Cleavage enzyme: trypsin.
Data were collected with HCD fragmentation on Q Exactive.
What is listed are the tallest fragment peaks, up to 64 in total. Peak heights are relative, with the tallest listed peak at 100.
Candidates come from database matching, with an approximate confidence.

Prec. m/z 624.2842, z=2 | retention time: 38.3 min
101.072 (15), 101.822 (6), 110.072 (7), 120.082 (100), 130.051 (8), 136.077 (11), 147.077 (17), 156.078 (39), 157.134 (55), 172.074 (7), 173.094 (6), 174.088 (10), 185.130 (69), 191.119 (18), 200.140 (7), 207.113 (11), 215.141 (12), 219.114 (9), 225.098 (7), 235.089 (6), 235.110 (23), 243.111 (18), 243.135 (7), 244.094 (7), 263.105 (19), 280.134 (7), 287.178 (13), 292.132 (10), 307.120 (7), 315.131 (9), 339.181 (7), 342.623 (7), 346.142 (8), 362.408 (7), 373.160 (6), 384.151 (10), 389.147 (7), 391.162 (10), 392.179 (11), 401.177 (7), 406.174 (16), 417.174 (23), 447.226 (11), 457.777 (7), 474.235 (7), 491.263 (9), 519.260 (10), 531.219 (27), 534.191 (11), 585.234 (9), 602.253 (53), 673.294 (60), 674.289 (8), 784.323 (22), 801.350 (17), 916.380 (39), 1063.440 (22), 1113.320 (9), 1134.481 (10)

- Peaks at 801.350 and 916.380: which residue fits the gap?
  The match is aspartate (D): gap 115.030, residue mass 115.027.

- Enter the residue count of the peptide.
  12 residues long.

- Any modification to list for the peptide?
  No.

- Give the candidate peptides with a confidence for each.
  1. LAFDQAANSSSH - confident, 99%

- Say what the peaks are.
  imm Q (101.072) | imm H (110.072) | imm F (120.082) | y1 (156.078) | a2 (157.134) | b2 (185.130) | internal AF-CO (191.119) | internal AF (219.114) | y2-H2O (225.098) | internal FD-CO (235.110) | y2 (243.111) | internal DQ (244.094) | internal FD (263.105) | internal DQA (315.131) | internal FDQ (391.162) | y8-H2O++ (392.179) | y8++ (401.177) | y4 (417.174) | b4 (447.226) | y5 (531.219) | y6-NH3 (585.234) | y6 (602.253) | y7 (673.294) | y8-NH3 (784.323) | y8 (801.350) | y9 (916.380) | y10 (1063.440) | y11 (1134.481)